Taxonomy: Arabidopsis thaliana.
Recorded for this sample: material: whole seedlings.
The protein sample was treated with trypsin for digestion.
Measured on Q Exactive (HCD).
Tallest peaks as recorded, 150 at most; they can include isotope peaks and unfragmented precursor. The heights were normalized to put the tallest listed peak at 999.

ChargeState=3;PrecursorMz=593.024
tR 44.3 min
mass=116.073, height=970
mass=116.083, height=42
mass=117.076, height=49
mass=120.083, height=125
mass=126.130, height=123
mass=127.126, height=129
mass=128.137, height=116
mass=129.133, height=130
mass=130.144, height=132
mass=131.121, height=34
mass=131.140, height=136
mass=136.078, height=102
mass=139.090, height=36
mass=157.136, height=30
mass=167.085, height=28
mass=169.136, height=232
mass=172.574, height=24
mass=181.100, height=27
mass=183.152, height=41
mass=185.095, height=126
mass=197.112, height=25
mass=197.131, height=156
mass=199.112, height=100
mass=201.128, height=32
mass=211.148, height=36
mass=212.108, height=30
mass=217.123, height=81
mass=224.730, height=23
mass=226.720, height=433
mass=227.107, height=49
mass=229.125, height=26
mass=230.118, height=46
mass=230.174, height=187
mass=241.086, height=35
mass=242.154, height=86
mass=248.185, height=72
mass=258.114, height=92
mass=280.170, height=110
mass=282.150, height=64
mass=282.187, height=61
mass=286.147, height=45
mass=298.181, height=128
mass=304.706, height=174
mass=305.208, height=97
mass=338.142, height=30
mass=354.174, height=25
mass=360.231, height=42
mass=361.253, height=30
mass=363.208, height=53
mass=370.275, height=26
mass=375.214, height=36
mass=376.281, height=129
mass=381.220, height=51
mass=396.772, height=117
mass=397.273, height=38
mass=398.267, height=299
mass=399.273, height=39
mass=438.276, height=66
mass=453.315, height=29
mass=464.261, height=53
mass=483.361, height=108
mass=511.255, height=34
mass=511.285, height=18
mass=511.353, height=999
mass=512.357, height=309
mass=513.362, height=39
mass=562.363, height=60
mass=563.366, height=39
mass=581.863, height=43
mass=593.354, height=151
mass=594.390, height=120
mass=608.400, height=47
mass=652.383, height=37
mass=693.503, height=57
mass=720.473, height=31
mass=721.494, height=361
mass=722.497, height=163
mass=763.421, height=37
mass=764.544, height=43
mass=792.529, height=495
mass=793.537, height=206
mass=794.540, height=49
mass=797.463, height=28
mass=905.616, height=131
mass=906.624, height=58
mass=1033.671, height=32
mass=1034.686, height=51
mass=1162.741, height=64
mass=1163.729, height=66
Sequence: (tmt)-PAIPLALQEPVTTTP
How sure: confident, 99%
Alternative assignments: none in contention
Modified residues: a TMT 6/10/11-plex tag on the N-terminus; Calculated monoisotopic mass: 1776.0236 Da; Explained intensity: 69%; Backbone bonds with an ion: 9 of 14; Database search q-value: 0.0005; Measured neutral mass: 1776.050 Da; Order not shown by the fragments: P1-A2, E9-T13
Assignments: 116.073 = y1; 117.076 = y1 13C; 126.130 = reporter ion; 127.126 = reporter ion; 128.137 = reporter ion; 129.133 = reporter ion; 130.144 = reporter ion; 131.140 = reporter ion; 169.136 = PV-CO internal; 183.152 = IP-CO internal; 197.131 = PV internal; 199.112 = y2-H2O; 201.128 = VT internal; 211.148 = IP internal; 217.123 = y2; 227.107 = EP internal; 230.118 = QE-CO internal; 230.174 = intact tag; 242.154 = LQ internal; 258.114 = QE internal; 280.170 = PVT-H2O internal; 282.187 = AIP internal; 298.181 = PVT internal; 370.275 = a2; 398.267 = b2; 399.273 = b2 13C; 483.361 = a3; 511.353 = b3; 512.357 = b3 13C; 513.362 = b3 13C2; 608.400 = b4; 652.383 = PLALQE internal; 693.503 = a5; 721.494 = b5; 722.497 = b5 13C; 764.544 = a6; 792.529 = b6; 793.537 = b6 13C; 794.540 = b6 13C2; 905.616 = b7; 906.624 = b7 13C; 1033.671 = b8